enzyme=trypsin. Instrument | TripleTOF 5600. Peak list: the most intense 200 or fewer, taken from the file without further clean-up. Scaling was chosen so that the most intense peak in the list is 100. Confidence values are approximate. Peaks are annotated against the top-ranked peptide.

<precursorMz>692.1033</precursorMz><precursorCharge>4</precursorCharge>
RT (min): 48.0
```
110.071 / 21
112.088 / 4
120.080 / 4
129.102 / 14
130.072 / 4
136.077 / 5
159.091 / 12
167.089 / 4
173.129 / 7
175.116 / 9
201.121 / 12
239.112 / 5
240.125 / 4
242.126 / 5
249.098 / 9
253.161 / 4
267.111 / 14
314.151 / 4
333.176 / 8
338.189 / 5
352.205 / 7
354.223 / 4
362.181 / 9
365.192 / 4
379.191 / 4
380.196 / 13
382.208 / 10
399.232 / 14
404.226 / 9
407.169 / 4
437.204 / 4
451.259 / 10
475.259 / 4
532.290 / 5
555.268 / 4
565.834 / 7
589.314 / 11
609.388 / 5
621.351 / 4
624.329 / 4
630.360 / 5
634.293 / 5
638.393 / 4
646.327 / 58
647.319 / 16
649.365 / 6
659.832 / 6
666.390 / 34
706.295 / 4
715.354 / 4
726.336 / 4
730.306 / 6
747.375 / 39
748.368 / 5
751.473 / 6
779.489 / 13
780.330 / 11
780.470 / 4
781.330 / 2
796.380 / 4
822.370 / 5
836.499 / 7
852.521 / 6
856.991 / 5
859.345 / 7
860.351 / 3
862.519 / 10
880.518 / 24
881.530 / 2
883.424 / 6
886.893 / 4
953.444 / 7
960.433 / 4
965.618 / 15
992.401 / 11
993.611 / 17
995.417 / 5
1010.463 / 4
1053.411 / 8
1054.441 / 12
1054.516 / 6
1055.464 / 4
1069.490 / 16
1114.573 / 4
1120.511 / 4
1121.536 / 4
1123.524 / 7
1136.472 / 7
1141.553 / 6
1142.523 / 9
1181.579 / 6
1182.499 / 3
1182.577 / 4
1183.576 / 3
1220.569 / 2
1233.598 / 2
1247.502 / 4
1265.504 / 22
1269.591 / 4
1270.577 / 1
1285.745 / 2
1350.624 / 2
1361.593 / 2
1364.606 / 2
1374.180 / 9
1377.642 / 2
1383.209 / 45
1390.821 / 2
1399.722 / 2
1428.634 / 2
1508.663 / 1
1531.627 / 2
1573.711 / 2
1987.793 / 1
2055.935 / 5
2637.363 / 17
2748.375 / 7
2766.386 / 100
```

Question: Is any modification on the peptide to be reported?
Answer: Affirmative: glutathionylation on C18.

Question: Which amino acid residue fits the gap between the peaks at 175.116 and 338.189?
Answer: The gap comes to 163.073. The residue that fits is tyrosine (Y), residue mass 163.063.

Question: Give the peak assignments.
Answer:
y1 +R 175.116
y2 +Y 338.189
y3 +L 451.259
y4 +C[+305.0682] 859.345
y6 +GH 1053.411
y8 +PD 1265.504
y12^2 886.893
b3 +RLE 399.232
b6 +PLG 666.390
b7 +L 779.489
b8 +T 880.518
b9 +I 993.611
b10^2 +H 565.834
b11^2 +E 630.360
b15^2 856.991
y8-H2O 1247.502
b2-NH3 253.161
b3-NH3 382.208
b6-NH3 649.365
b8-H2O 862.519
b11-H2O^2 621.351
a6 638.393
a8 852.521
int(PDGH) 407.169
immonium H 110.071
immonium R-NH3 112.088
immonium Y 136.077
y4 M+1 860.351

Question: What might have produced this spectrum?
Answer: RLEPLGLTIHEIKPDGHC[+305.0682]LYR (highly likely)